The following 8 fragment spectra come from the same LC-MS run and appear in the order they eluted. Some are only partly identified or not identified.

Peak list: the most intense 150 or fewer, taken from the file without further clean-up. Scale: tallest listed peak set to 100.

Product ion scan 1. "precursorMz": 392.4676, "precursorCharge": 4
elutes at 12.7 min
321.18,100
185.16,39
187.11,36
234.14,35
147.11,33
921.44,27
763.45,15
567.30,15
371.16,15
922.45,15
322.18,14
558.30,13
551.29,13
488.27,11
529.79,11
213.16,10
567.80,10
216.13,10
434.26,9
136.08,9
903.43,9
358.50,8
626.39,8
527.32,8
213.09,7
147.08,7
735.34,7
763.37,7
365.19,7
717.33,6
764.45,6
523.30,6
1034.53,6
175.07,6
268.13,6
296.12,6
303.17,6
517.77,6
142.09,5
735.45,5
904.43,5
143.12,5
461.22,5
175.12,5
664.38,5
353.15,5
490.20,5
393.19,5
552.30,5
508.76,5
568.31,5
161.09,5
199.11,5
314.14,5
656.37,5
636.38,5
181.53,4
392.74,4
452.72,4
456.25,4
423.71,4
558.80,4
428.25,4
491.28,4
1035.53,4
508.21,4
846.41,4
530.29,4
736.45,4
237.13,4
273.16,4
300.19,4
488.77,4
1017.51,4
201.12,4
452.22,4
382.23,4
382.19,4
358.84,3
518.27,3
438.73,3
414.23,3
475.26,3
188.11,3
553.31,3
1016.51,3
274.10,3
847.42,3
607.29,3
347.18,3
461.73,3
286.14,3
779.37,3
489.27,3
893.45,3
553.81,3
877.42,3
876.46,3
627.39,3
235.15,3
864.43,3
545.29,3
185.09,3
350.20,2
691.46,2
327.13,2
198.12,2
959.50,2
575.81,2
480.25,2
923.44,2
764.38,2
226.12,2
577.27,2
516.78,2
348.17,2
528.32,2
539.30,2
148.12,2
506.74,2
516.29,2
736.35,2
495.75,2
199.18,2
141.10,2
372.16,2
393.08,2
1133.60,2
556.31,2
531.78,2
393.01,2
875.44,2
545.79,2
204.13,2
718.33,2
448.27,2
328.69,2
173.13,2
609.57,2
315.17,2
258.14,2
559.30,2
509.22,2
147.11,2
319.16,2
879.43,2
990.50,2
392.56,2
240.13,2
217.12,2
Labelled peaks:
y1 +K: 147.11
y2 +S: 234.14
y3 +S: 321.18
y3^2: 161.09
y4 +I: 434.26
y5 +G: 491.28
b2 +VL: 213.16
b4 +K(+58.01)Q: 527.32
b5 +V: 626.39
b6 +H: 763.45
b6^2: 382.23
b8^2 +PD: 488.27
b10 +TG: 1133.60
b10^2: 567.30
y2-18: 216.13
y2-17: 217.12
y3-18: 303.17
b9-18^2: 529.79
b10-18^2: 558.30
a2: 185.16
a6: 735.45
int. SS-28: 147.08
int. IS-28: 173.13
int. SS: 175.07
int. PD-28: 185.09
int. IS: 201.12
int. PD: 213.09
int. VH: 237.13
int. GIS-18: 240.13
int. GIS: 258.14
int. DTG: 274.10
int. PDT-18: 296.12
int. LK(+58.01): 300.19
int. PDT: 314.14
int. K(+58.01)Q: 315.17
int. QVH: 365.19
int. PDTG: 371.16
int. K(+58.01)QV: 414.23
int. LK(+58.01)Q: 428.25
int. K(+58.01)QVH: 551.29
y1 isotope: 148.12
y2 isotope: 235.15
y3 isotope: 322.18
int. PDTG isotope: 372.16
b8^2 isotope: 488.77
b8^2 2nd isotope: 489.27
b4 isotope: 528.32
b9-18^2 isotope: 530.29
int. K(+58.01)QVH isotope: 552.30
int. K(+58.01)QVH 2nd isotope: 553.31
b10-18^2 isotope: 558.80
b10-18^2 2nd isotope: 559.30
b10^2 isotope: 567.80
b10^2 2nd isotope: 568.31
b5 isotope: 627.39
a6 isotope: 736.45
b6 isotope: 764.45
Interpretation: VLK(+58.01)QVHPDTGISSK
ID confidence: moderate, 70%

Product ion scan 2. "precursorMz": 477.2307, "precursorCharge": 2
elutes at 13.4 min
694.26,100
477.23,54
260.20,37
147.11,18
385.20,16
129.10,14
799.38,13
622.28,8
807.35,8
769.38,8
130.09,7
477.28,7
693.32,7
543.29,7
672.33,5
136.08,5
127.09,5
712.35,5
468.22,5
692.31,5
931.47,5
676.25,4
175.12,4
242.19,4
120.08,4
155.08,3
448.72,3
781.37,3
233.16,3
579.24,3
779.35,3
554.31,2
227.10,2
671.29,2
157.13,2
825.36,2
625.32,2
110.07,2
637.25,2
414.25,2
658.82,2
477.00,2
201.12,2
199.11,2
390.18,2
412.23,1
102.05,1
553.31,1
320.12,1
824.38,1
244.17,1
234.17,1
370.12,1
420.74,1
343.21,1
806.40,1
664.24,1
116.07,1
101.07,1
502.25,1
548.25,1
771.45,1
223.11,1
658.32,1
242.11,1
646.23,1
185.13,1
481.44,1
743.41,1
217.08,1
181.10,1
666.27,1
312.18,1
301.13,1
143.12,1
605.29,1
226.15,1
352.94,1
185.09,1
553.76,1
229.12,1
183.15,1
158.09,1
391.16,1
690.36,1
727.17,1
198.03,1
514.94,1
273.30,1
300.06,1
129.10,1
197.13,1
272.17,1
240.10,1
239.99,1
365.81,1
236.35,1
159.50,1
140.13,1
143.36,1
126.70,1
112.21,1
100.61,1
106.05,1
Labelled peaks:
y1 +K: 147.11
y2 +I: 260.20
y5 +VE(+21.98)D: 625.32
y6 +S: 712.35
y7 +S: 799.38
y8^2 +P: 448.72
b2 +GP: 155.08
b3 +S: 242.11
b6 +SVE(+21.98): 579.24
b7 +D: 694.26
b8 +I: 807.35
y1-18: 129.10
y1-17: 130.09
y2-18: 242.19
y7-18: 781.37
b7-18: 676.25
a2: 127.09
a7: 666.27
a8: 779.35
precursor-18^2: 468.22
precursor^2: 477.23
int. PS: 185.09
int. DI-28: 201.12
int. DI: 229.12
int. PSSVE(+21.98)D: 637.25
Interpretation: GPSSVEDIK + a sodium ion in place of a proton (+21.982 Da) (site open)
ID confidence: high, 90%

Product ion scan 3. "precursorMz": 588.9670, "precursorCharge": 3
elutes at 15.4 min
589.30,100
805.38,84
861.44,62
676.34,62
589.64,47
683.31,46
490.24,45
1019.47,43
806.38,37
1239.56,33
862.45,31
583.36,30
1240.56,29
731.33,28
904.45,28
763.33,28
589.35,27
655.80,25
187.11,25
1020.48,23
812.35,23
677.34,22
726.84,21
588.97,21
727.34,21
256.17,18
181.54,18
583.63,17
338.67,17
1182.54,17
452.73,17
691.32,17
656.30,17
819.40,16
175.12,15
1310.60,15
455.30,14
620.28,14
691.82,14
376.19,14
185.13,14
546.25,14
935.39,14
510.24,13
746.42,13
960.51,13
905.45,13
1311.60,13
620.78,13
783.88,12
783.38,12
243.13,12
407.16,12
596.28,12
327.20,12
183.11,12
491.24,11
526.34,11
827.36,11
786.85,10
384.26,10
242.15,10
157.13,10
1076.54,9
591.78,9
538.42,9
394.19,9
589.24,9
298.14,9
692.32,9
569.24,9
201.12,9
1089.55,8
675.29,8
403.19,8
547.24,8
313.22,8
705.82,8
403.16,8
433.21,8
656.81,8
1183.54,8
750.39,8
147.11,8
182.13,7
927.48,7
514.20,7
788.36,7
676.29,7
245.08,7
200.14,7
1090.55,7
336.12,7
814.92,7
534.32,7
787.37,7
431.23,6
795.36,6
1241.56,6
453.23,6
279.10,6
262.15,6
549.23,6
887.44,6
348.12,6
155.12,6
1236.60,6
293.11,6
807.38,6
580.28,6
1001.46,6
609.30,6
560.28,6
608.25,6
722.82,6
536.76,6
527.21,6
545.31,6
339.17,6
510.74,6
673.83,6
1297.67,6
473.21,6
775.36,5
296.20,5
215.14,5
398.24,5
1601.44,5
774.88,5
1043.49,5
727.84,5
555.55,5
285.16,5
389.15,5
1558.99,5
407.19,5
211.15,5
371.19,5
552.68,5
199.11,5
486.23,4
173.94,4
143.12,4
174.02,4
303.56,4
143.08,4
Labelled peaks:
y1 +R: 175.12
y2 +S: 262.15
y3 +N: 376.19
y4 +N: 490.24
y5 +K(+58.01): 676.34
y5^2: 338.67
y6 +E: 805.38
y6^2: 403.19
y7 +V: 904.45
y7^2: 452.73
y8 +D: 1019.47
y8^2: 510.24
y9 +Y: 1182.54
y9^2: 591.78
y10 +G: 1239.56
y10^2: 620.28
y11 +A: 1310.60
y11^2: 655.80
y12^2 +A: 691.32
y13^2 +A: 726.84
y14^2 +L: 783.38
b2 +KA: 200.14
b3 +L: 313.22
b4 +A: 384.26
b5 +A: 455.30
b6 +A: 526.34
b7 +G: 583.36
b8 +Y: 746.42
b9 +D: 861.44
b9^2: 431.23
b10 +V: 960.51
b11 +E: 1089.55
y4-17: 473.21
y6-18: 787.37
y6-18^2: 394.19
y8-18: 1001.46
b2-18: 182.13
b2-17: 183.11
b3-17: 296.20
precursor^3: 588.97
int. AA: 143.08
int. AL-28: 157.13
int. AL: 185.13
int. ALA: 256.17
int. YD: 279.10
int. ALAA: 327.20
int. GYD: 336.12
int. AGYD: 407.16
y5^2 isotope: 339.17
y7^2 isotope: 453.23
y4 isotope: 491.24
y8^2 isotope: 510.74
y10^2 isotope: 620.78
y11^2 isotope: 656.30
y11^2 2nd isotope: 656.81
y5 isotope: 677.34
y12^2 isotope: 691.82
y12^2 2nd isotope: 692.32
y13^2 isotope: 727.34
y14^2 isotope: 783.88
y6 isotope: 806.38
y6 2nd isotope: 807.38
b9 isotope: 862.45
y7 isotope: 905.45
y8 isotope: 1020.48
b11 isotope: 1090.55
y9 isotope: 1183.54
y10 isotope: 1240.56
y10 2nd isotope: 1241.56
y11 isotope: 1311.60
Interpretation: KALAAAGYDVEK(+58.01)NNSR
ID confidence: moderate, 75%

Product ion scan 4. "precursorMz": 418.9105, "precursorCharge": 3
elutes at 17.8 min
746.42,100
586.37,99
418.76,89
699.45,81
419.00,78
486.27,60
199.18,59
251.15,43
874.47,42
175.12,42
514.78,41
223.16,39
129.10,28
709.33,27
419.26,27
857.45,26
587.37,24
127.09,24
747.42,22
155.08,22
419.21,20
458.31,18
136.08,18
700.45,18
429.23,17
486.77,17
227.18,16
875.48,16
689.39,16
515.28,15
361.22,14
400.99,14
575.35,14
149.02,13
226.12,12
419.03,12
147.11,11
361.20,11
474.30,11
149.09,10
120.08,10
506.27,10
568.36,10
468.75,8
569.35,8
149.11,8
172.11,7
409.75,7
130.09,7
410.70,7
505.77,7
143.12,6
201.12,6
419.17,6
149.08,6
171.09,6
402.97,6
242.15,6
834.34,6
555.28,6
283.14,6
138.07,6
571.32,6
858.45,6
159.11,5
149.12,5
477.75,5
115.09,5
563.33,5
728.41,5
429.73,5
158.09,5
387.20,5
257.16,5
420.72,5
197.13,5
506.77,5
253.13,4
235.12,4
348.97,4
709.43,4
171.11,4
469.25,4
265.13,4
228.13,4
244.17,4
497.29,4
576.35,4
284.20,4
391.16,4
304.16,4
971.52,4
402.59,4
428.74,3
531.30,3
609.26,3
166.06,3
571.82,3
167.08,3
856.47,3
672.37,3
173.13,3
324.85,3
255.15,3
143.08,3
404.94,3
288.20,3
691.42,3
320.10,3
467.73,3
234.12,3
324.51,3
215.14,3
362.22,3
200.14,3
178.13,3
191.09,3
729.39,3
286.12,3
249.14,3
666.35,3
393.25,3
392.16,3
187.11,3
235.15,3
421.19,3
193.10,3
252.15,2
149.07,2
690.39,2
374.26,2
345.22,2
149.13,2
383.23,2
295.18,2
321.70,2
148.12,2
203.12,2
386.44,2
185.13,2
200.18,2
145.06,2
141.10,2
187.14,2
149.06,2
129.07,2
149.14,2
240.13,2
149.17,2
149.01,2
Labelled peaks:
y1 +R: 175.12
y2 +K(+58.01): 361.22
y3 +I: 474.30
y4 +T: 575.35
y5 +N: 689.39
y6 +G: 746.42
y7 +Q: 874.47
y8 +P: 971.52
y8^2: 486.27
y8^3: 324.51
y9^2 +G: 514.78
y10^2 +L: 571.32
b2 +IL: 227.18
b3 +G: 284.20
y1-17: 158.09
y5-17: 672.37
y6-18: 728.41
y6-17: 729.39
y7-18: 856.47
y7-17: 857.45
y7-18^2: 428.74
y7-17^2: 429.23
y8-17^2: 477.75
y9-18^2: 505.77
y9-17^2: 506.27
a2: 199.18
int. GP-28: 127.09
int. LG-28: 143.12
int. GP: 155.08
int. LG: 171.11
int. TI-28: 187.14
int. TI-18: 197.13
int. TI: 215.14
int. PQ: 226.12
int. GPQ: 283.14
int. NTIK(+58.01): 515.28
a2 isotope: 200.18
y8^3 isotope: 324.85
y2 isotope: 362.22
y7-17^2 isotope: 429.73
y8^2 isotope: 486.77
y9-17^2 isotope: 506.77
y10^2 isotope: 571.82
y4 isotope: 576.35
y5 isotope: 690.39
y6 isotope: 747.42
y7-17 isotope: 858.45
y7 isotope: 875.48
Interpretation: ILGPQGNTIK(+58.01)R
ID confidence: moderate, 75%

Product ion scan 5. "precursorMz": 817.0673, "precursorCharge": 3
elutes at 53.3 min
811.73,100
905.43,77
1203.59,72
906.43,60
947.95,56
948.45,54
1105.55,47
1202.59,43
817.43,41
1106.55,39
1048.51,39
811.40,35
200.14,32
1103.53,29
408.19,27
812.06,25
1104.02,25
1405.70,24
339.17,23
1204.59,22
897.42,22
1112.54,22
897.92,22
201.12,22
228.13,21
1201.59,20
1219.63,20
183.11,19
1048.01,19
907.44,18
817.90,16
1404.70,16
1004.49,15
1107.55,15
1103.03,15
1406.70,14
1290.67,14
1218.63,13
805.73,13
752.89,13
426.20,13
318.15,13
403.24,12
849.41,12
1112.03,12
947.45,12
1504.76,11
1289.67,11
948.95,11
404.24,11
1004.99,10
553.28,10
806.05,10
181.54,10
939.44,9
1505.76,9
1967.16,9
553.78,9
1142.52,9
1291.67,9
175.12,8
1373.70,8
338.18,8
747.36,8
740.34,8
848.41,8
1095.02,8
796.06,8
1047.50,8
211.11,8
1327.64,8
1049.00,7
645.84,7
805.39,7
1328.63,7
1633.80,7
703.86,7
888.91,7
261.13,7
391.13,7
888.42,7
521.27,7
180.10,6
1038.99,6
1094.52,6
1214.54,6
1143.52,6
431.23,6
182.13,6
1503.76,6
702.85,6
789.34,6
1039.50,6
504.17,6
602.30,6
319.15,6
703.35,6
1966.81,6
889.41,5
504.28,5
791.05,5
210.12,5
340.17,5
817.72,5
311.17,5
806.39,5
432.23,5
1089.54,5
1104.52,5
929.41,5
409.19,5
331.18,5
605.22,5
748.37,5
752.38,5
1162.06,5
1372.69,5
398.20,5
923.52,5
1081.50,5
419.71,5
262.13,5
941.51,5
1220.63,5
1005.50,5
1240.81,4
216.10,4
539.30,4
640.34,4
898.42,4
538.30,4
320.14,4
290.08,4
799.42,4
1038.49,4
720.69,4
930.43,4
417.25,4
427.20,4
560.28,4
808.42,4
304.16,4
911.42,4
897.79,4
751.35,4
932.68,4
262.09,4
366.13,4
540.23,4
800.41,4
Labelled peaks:
y1 +R: 175.12
y2 +E: 304.16
y3 +L: 417.25
y4 +S: 504.28
y6 +NE: 747.36
y7 +T: 848.41
y8 +G: 905.43
y9 +K(+72.02): 1105.55
y9^2: 553.28
y10 +L: 1218.63
y11 +A: 1289.67
y12 +D: 1404.70
y12^2: 702.85
y13 +V: 1503.76
y13^2: 752.38
y16^2 +TC(+57.02)E: 947.45
y18^2 +SL: 1047.50
b2 +QV: 228.13
y18-18^2: 1038.49
y18-17^2: 1038.99
y19-17^2: 1103.03
b2-18: 210.12
b2-17: 211.11
b3-18: 338.18
b3-17: 339.17
b4-17: 426.20
b5-18: 538.30
b10-18: 1142.52
b11-17: 1214.54
a2: 200.14
precursor-17^3: 811.40
int. TC(+57.02)E: 391.13
int. C(+57.02)EVD: 504.17
b3-17 isotope: 340.17
b4-17 isotope: 427.20
y9^2 isotope: 553.78
y12^2 isotope: 703.35
y12^2 2nd isotope: 703.86
y6 isotope: 748.37
y8 isotope: 906.43
y8 2nd isotope: 907.44
y18-17^2 isotope: 1039.50
y18^2 isotope: 1048.01
y18^2 2nd isotope: 1048.51
y18^2 3rd isotope: 1049.00
y19-17^2 isotope: 1103.53
y19-17^2 2nd isotope: 1104.02
y19-17^2 3rd isotope: 1104.52
y9 isotope: 1106.55
y9 2nd isotope: 1107.55
b10-18 isotope: 1143.52
y10 isotope: 1219.63
y10 2nd isotope: 1220.63
y11 isotope: 1290.67
y11 2nd isotope: 1291.67
y12 isotope: 1405.70
y12 2nd isotope: 1406.70
Interpretation: QVQSLTC(+57.02)EVDALK(+72.02)GTNESLER
ID confidence: moderate, 75%

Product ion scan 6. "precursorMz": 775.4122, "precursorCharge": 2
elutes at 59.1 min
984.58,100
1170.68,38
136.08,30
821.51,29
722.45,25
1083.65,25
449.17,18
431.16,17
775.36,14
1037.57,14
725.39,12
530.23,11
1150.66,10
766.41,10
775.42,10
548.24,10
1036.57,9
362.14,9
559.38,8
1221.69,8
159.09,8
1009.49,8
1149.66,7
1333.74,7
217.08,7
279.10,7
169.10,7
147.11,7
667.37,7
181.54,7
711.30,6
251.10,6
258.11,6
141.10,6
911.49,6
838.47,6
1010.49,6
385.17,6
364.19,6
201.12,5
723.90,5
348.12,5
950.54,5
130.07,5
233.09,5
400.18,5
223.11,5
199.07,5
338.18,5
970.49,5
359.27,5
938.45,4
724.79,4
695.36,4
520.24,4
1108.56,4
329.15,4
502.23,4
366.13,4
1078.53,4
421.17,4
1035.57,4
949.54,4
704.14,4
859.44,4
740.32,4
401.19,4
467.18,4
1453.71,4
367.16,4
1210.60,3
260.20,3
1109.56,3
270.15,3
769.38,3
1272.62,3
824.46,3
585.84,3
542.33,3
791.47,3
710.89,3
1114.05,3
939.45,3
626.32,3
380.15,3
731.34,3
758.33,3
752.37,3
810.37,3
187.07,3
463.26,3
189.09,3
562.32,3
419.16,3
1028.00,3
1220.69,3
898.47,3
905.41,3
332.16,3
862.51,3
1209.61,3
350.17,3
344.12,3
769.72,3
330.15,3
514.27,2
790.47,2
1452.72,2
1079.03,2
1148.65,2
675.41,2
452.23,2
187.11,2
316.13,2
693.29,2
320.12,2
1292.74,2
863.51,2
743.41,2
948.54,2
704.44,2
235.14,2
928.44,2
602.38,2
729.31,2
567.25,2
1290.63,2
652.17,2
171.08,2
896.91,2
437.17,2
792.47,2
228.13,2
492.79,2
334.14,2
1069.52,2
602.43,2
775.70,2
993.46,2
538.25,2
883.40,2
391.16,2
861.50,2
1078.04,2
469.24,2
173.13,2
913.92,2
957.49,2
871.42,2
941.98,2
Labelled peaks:
y1 +K: 147.11
y2 +L: 260.20
y3 +V: 359.27
y4 +K(+72.02): 559.38
y5 +Y: 722.45
y6 +V: 821.51
y7 +Y: 984.58
y7^2: 492.79
y8 +V: 1083.65
y8^2: 542.33
y9 +S: 1170.68
y9^2: 585.84
y10 +Y: 1333.74
y10^2: 667.37
y11^2 +S: 710.89
b2 +ES: 217.08
b3 +Y: 380.15
b4 +S: 467.18
b6 +VY: 729.31
b10: 1290.63
b2-18: 199.07
b3-18: 362.14
b4-18: 449.17
b5-18: 548.24
b6-18: 711.30
b7-18: 810.37
b10-18: 1272.62
a2: 189.09
precursor-18^2: 766.41
int. SV-18: 169.10
int. SV: 187.11
int. SY-28: 223.11
int. SY-18: 233.09
int. SY: 251.10
int. YSV-18: 332.16
int. YSV: 350.17
int. YK(+72.02): 364.19
int. VYK(+72.02): 463.26
int. VYK(+72.02)V: 562.32
int. YVYK(+72.02): 626.32
immonium Y: 136.08
Interpretation: ESYSVYVYK(+72.02)VLK
ID confidence: moderate, 75%

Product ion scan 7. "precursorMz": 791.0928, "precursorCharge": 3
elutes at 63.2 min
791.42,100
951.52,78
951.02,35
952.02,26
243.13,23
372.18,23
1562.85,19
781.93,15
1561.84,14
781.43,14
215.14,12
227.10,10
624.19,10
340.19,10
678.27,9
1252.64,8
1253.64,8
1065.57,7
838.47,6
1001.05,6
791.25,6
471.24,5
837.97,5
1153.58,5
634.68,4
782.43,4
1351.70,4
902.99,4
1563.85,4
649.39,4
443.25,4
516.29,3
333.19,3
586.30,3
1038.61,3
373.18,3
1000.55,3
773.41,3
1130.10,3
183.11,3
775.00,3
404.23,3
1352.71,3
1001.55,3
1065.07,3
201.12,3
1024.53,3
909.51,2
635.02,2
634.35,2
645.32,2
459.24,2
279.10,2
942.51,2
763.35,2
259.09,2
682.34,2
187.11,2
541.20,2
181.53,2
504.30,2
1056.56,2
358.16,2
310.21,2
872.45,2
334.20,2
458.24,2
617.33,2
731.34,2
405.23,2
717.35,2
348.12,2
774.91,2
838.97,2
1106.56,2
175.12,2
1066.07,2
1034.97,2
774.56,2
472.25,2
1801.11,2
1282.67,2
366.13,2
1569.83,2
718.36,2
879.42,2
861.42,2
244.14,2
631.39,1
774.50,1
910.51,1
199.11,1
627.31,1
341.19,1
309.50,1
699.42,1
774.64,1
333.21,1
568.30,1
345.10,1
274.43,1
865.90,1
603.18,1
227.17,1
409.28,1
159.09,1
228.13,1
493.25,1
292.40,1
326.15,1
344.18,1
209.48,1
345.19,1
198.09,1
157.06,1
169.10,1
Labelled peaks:
y2 +K(+58.01)K: 333.21
y5 +EGY: 682.34
y7 +KV: 909.51
y8 +D: 1024.53
y9 +E: 1153.58
y10 +V: 1252.64
y11 +V: 1351.70
y13 +PL: 1561.84
y13^2: 781.43
y14^2 +L: 837.97
y16^2 +PE: 951.02
y17^2 +V: 1000.55
y18^2 +E: 1065.07
b2 +IE: 243.13
b3 +E: 372.18
b4 +V: 471.24
b5 +P: 568.30
y16-17^2: 942.51
y18-17^2: 1056.56
a2: 215.14
a3: 344.18
a4: 443.25
int. PLV: 310.21
int. PEL: 340.19
int. EEV: 358.16
int. PELPLV: 649.39
b2 isotope: 244.14
int. PEL isotope: 341.19
b3 isotope: 373.18
b4 isotope: 472.25
y13^2 isotope: 781.93
y13^2 2nd isotope: 782.43
y14^2 isotope: 838.47
y14^2 2nd isotope: 838.97
y7 isotope: 910.51
y16^2 isotope: 951.52
y16^2 2nd isotope: 952.02
y17^2 isotope: 1001.05
y17^2 2nd isotope: 1001.55
y10 isotope: 1253.64
y11 isotope: 1352.71
y13 isotope: 1562.85
y13 2nd isotope: 1563.85
Interpretation: IEEVPELPLVVEDKVEGYK(+58.01)K
ID confidence: low, 50%
Competing matches: IEEVPELPLVVEDKVEGYKK(+58.01) (very low, 25%)

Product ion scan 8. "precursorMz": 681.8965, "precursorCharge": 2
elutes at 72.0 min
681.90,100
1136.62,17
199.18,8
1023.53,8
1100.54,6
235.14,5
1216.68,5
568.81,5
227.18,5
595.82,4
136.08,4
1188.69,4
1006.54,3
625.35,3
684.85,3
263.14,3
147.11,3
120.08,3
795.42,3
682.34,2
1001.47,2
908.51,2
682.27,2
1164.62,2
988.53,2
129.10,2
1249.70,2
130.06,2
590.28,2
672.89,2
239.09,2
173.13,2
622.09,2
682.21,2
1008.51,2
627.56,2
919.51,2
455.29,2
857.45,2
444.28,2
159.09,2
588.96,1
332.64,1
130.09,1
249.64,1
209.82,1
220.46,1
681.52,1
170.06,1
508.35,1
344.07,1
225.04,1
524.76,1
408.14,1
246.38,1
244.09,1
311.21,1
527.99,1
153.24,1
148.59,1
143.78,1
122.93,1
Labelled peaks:
y1 +K: 147.11
y4 +SPI: 444.28
y7 +ISE(+21.98): 795.42
y8 +L: 908.51
y9 +D: 1023.53
y10 +L: 1136.62
y10^2: 568.81
y11 +I: 1249.70
y11^2: 625.35
b2 +II: 227.18
b4 +LD: 455.29
b8: 919.51
b9 +S: 1006.54
b11 +PI: 1216.68
y1-18: 129.10
y1-17: 130.09
b9-18: 988.53
a2: 199.18
a11: 1188.69
precursor-18^2: 672.89
precursor^2: 681.90
Interpretation: IILDLISESPIK and a sodium ion in place of a proton (+21.982 Da), position not fixed by the fragments
ID confidence: high, 90%

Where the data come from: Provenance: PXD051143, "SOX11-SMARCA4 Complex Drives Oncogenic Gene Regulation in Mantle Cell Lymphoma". Derived from Homo sapiens. Digestion: trypsin. Data were collected with HCD fragmentation on Orbitrap Fusion Lumos.